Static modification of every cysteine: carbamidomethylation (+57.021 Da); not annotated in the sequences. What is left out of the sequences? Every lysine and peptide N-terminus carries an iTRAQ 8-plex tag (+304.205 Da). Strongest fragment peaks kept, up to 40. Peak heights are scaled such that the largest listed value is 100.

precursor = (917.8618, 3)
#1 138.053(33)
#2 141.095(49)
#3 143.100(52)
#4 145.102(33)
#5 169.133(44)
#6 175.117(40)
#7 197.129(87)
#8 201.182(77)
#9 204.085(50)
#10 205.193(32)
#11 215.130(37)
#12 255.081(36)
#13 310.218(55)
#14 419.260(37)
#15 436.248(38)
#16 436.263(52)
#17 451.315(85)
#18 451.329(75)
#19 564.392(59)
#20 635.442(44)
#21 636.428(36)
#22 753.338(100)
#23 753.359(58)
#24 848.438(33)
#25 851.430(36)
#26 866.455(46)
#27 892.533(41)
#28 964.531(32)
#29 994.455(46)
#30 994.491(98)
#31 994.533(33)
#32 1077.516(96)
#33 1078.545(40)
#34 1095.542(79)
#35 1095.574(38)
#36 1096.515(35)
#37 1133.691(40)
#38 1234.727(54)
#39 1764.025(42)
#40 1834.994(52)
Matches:
1. MSDDLQTPVLLTGAIQEALK (prob. 99%)
Elemental formula: C107[13C]14H207N29[15N]2O38S | Theoretical neutral mass: 2750.5349 Da | Precursor mass error: +10.4 ppm | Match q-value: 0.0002 | Neutral mass: 2750.564 Da
Peak identities: 436.248 -> b1; 451.315 -> y1; 564.392 -> y2; 635.442 -> y3; 753.338 -> b4; 892.533 -> y5; 994.491 -> b6; 1077.516 -> b7-H2O; 1095.542 -> b7; 1133.691 -> y8; 1234.727 -> y9

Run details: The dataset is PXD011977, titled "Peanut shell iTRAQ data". Sample organism: Arachis hypogaea. Sample conditions: run type: fraction series; material: shell; extract: high-pH reversed-phase peptide fraction; itraq channels: mixed treatment conditions. For digestion, trypsin was used. Acquisition was done on TripleTOF 5600.